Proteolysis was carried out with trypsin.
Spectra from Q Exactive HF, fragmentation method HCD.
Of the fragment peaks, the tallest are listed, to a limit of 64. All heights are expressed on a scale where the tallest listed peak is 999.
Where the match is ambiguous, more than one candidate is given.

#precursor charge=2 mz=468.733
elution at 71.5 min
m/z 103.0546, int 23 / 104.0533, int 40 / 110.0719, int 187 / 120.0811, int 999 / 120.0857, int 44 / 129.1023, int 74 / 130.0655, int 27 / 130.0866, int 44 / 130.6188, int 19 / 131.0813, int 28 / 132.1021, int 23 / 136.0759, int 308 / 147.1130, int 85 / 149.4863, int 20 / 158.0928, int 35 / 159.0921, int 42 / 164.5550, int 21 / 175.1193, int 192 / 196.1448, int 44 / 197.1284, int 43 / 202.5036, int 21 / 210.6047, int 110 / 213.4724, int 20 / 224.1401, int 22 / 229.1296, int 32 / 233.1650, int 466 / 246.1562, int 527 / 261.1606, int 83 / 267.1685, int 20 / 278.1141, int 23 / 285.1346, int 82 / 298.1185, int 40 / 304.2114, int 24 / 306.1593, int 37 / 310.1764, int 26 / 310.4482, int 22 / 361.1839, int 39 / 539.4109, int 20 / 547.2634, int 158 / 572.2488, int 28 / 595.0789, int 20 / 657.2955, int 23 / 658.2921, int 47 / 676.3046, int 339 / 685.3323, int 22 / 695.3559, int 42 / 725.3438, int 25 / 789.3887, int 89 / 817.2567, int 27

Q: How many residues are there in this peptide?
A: Peptide length = 7 residues.

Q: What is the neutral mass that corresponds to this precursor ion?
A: Mass (neutral) 935.451 Da, computed as (m/z − 1.00728) × 2.

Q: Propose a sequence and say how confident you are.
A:
1. FLEWDAR | near certain, 99%

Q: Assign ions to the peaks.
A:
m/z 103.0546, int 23 ? / 104.0533, int 40 ? / 110.0719, int 187 ? / 120.0811, int 999 imm. F / 120.0857, int 44 ? / 129.1023, int 74 ? / 130.0655, int 27 ? / 130.0866, int 44 ? / 130.6188, int 19 ? / 131.0813, int 28 ? / 132.1021, int 23 ? / 136.0759, int 308 ? / 147.1130, int 85 ? / 149.4863, int 20 ? / 158.0928, int 35 y1-NH3 / 159.0921, int 42 imm. W / 164.5550, int 21 ? / 175.1193, int 192 y1 / 196.1448, int 44 ? / 197.1284, int 43 ? / 202.5036, int 21 ? / 210.6047, int 110 ? / 213.4724, int 20 ? / 224.1401, int 22 ? / 229.1296, int 32 y2-NH3 / 233.1650, int 466 a2 / 246.1562, int 527 y2 / 261.1606, int 83 b2 / 267.1685, int 20 ? / 278.1141, int 23 ? / 285.1346, int 82 ? / 298.1185, int 40 ? / 304.2114, int 24 ? / 306.1593, int 37 ? / 310.1764, int 26 ? / 310.4482, int 22 ? / 361.1839, int 39 y3 / 539.4109, int 20 ? / 547.2634, int 158 y4 / 572.2488, int 28 ? / 595.0789, int 20 ? / 657.2955, int 23 ? / 658.2921, int 47 y5-H2O / 676.3046, int 339 y5 / 685.3323, int 22 ? / 695.3559, int 42 ? / 725.3438, int 25 ? / 789.3887, int 89 y6 / 817.2567, int 27 ?

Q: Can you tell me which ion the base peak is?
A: The peak at m/z 120.0811 is assigned to imm. F, which represents the immonium ion of phenylalanine.